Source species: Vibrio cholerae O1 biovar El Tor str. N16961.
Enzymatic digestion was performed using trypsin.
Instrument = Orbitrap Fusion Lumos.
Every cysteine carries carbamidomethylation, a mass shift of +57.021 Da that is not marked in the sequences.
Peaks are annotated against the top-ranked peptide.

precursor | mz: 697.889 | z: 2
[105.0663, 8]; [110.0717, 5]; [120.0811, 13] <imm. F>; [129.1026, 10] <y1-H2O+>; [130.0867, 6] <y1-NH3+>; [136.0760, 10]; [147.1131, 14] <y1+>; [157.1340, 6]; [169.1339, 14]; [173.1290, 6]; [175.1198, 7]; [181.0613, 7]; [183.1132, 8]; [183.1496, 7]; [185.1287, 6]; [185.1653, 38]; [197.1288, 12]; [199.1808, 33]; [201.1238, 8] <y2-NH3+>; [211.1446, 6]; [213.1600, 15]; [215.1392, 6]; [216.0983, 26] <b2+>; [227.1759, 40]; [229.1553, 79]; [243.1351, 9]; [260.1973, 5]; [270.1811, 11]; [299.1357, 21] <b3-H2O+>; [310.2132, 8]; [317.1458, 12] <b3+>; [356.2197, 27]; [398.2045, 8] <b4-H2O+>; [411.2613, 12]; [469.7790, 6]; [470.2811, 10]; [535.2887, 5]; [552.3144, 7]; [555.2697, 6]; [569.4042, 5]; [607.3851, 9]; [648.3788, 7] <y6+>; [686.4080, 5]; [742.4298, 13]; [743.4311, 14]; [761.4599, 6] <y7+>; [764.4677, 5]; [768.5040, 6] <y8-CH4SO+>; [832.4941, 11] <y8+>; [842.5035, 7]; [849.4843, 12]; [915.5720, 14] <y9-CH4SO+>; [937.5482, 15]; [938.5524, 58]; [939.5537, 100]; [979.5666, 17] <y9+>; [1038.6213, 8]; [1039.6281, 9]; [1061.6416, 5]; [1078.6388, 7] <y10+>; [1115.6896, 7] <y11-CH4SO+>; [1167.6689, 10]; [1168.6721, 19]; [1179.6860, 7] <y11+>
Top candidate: SQTVFAIM(ox)GLLAK
Match probability: 0.99
Elemental formula: C63H107N15O18S
Bonds covered: 7 of 12
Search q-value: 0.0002
Species: Vibrio cholerae
Neutral mass: 1393.763 Da
Order not shown by the fragments: S1-Q2, M8-A12